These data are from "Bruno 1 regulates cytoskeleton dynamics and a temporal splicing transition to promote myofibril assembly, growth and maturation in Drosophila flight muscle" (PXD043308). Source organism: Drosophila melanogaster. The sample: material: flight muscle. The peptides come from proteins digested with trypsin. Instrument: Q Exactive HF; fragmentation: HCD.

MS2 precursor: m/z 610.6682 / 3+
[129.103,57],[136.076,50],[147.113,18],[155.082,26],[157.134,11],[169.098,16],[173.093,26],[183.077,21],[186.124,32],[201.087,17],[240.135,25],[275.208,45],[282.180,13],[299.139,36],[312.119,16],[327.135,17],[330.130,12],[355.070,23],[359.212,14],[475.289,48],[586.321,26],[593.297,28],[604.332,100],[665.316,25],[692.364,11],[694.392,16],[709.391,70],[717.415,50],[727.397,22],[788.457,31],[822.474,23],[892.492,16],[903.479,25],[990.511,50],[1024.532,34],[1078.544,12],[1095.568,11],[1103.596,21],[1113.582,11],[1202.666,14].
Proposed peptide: EAELK(+57.02)VLSDAIEAEKK [90%]
Molecular formula: C79H136N20O29
Monoisotopic mass: 1828.9782 Da
Intensity explained: 70%
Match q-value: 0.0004
Protein: ATP synthase subunit b, mitochondrial (ATPsynB, Q94516)
Residues: 130-145
Residues the ladder does not order: E1-A2, A13-E14
Fragment ions:
[129.103,57] y1-H2O,[136.076,50] unassigned,[147.113,18] y1,[155.082,26] unassigned,[157.134,11] unassigned,[169.098,16] unassigned,[173.093,26] a2,[183.077,21] b2-H2O,[186.124,32] unassigned,[201.087,17] b2,[240.135,25] unassigned,[275.208,45] y2,[282.180,13] unassigned,[299.139,36] unassigned,[312.119,16] b3-H2O,[327.135,17] unassigned,[330.130,12] b3,[355.070,23] unassigned,[359.212,14] y6^2,[475.289,48] y4,[586.321,26] y5-H2O,[593.297,28] unassigned,[604.332,100] y5,[665.316,25] unassigned,[692.364,11] unassigned,[694.392,16] y12^2,[709.391,70] b6-H2O,[717.415,50] y6,[727.397,22] b6,[788.457,31] y7,[822.474,23] b7-H2O,[892.492,16] unassigned,[903.479,25] y8,[990.511,50] y9,[1024.532,34] b9-H2O,[1078.544,12] unassigned,[1095.568,11] b10-H2O,[1103.596,21] y10,[1113.582,11] b10,[1202.666,14] y11.